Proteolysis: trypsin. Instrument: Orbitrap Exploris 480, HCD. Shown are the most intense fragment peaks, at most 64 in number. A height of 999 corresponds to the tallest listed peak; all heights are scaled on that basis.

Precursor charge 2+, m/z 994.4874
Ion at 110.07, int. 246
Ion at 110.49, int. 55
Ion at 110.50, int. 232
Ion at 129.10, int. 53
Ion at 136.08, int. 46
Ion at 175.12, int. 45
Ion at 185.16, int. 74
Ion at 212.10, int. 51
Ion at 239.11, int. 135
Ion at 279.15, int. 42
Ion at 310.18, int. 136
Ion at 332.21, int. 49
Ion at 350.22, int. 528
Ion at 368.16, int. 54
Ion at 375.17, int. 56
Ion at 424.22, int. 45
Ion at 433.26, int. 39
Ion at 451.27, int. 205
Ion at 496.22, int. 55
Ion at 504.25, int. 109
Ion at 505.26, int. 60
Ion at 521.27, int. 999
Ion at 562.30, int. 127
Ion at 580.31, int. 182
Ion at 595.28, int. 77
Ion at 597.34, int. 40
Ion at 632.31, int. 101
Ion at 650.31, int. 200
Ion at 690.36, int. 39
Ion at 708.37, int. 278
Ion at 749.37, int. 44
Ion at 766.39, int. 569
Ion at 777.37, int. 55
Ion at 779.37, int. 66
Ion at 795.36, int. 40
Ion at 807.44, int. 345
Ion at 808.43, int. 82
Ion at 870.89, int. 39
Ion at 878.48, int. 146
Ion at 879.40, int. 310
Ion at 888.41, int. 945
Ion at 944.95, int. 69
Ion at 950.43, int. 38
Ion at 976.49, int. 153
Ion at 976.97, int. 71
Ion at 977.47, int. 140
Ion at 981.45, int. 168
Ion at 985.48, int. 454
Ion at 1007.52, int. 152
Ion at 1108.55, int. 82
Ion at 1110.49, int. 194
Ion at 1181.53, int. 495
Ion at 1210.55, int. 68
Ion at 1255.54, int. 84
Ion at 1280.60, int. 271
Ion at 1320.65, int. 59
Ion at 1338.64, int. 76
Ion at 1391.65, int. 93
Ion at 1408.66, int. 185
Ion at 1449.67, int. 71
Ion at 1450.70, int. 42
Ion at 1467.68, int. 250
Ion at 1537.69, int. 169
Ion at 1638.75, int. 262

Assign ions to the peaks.
521.27 y4 | 888.41 y15^2 | 350.22 b3 | 1181.53 y10 | 985.48 parent-H2O^2 | 807.44 b7 | 879.40 y15-H2O^2 | 708.37 b6 | 1280.60 y11 | 1638.75 y14 | 1467.68 b13 | 110.07 H immonium | 451.27 b4 | 650.31 y5 | 1110.49 y9 | 1408.66 y12 | 580.31 b5 | 1537.69 y13 | 981.45 y8 | 1007.52 b9 | 878.48 b8 | 310.18 y2 | 239.11 internal HT | 562.30 b5-H2O | 504.25 y4-NH3 | 632.31 y5-H2O | 1391.65 y12-NH3 | 1108.55 b10 | 1338.64 b12 | 185.16 a2 | 1449.67 b13-H2O | 944.95 y16^2 | 1320.65 b12-H2O | 375.17 internal PNY | 496.22 internal HTEQ | 368.16 internal HTE | 129.10 y1-H2O | 212.10 internal PN | 332.21 b3-H2O | 136.08 Y immonium | 424.22 y3 | 1450.70 b13-NH3 | 433.26 b4-H2O | 690.36 b6-H2O

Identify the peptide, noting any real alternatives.
VIHTEQVAETTEEPNYK
Assignment confidence: 99%

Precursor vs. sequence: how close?
From the calculated m/z, 994.4840, an error of +3.4 ppm follows.